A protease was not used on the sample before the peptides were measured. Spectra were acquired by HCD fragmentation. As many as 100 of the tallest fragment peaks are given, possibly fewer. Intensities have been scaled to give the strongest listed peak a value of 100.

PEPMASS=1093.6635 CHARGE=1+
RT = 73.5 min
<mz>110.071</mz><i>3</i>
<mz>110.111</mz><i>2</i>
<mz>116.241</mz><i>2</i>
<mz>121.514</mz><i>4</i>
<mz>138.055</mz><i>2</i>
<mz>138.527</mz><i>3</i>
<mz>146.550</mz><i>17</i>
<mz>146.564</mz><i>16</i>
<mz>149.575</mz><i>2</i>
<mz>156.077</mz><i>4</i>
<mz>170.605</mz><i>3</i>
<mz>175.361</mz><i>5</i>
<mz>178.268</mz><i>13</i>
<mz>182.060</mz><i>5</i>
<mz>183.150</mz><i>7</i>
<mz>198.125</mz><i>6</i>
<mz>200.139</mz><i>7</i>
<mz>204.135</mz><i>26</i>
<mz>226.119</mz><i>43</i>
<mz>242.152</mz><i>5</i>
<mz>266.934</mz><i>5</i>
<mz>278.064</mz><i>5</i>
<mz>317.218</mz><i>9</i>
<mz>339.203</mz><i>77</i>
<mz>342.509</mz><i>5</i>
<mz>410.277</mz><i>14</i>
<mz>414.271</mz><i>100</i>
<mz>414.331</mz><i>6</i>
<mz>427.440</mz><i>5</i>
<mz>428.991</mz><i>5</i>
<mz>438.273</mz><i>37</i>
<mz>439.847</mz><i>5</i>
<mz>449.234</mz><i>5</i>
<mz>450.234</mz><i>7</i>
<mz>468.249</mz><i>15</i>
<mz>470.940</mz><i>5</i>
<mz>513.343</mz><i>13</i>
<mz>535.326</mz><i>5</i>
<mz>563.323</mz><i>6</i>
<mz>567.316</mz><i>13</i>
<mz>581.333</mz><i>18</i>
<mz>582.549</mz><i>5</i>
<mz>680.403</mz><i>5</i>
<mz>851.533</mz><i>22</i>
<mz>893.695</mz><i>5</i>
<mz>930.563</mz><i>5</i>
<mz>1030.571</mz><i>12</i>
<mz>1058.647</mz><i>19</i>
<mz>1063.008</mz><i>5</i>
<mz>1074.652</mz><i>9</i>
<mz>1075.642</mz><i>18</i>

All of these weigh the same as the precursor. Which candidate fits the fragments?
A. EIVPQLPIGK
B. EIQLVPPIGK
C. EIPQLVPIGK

C; EIPQLVPIGK. b and y ions matched in the spectrum: 6 for A, 5 for B and 8 for C.

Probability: 99%
Matched peaks:
- y4, 414.27
- IPQ internal, 339.20
- PQLV internal, 438.27
- y2, 204.14
- y8, 851.53
- p-H2O, 1075.64
- b5, 581.33
- b4, 468.25
- y5, 513.34
- y3, 317.22
- b5-H2O, 563.32
- b6, 680.40
- PQLVP internal, 535.33